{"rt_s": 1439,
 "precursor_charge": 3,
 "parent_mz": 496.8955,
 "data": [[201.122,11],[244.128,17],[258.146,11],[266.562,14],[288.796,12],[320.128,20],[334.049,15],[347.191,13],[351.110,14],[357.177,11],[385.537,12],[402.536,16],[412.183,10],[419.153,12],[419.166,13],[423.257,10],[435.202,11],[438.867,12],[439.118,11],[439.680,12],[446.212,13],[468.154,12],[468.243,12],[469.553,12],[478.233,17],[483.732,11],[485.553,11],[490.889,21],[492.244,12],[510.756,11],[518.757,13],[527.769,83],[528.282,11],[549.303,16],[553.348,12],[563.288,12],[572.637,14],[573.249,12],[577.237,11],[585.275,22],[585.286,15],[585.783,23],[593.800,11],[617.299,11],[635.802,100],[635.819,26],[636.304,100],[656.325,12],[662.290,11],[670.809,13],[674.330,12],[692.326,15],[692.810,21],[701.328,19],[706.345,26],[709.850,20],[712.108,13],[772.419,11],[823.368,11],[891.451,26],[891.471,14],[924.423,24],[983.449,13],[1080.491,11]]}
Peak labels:
- y2-NH3, 201.122
- b3, 320.128
- y3, 347.191
- y4, 478.233
- precursor-H2O+++, 490.889
- y9-H2O++, 518.757
- y9++, 527.769
- y10++, 585.275
- y11++, 635.802
- y11++ isotope, 636.304
- y12-H2O++, 692.326
- y12-NH3++, 692.810
- y12++, 701.328
- y6, 706.345
- y8, 891.451
Peptide candidates: {"SMTDYGKDLMEKA": "99%"}
Elemental formula: C62H101N15O23S2
Calculated mass: 1487.6636 Da
Precursor error: +0.7 ppm
Bonds covered: 8 of 12
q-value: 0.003
Observed mass: 1487.665 Da
Stretches of unproven order: G6-K7, D8-L9, E11-A13

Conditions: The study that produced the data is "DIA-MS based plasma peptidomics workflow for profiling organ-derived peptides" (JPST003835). Source organism: Mus musculus. The analysis was done without digesting the sample with a protease. Instrument of acquisition: timsTOF HT.